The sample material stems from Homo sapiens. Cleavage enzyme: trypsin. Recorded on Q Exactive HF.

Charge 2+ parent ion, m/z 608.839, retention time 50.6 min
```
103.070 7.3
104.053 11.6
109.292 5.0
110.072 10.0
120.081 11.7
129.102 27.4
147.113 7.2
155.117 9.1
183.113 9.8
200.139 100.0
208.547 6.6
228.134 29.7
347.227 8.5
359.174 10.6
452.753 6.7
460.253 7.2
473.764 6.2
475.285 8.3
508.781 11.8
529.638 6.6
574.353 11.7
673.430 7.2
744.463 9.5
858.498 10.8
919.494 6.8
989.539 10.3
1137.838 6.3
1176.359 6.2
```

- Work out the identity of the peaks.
  147.11 → y1
347.23 → y3
475.29 → y4
574.35 → y5
673.43 → y6
744.46 → y7
858.50 → y8
989.54 → y9
228.13 → b2
359.17 → b3
129.10 → y1-H2O
200.14 → a2
104.05 → imm. M

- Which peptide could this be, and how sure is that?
  NLMNAVVQTVK
Confidence: 0.99

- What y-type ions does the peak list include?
  y1, y3, y4, y5, y6, y7, y8 and y9.

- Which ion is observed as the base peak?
  m/z: 200.139 | Ion: a2 | Description: the first 2 residues (NL), charge 1+, minus CO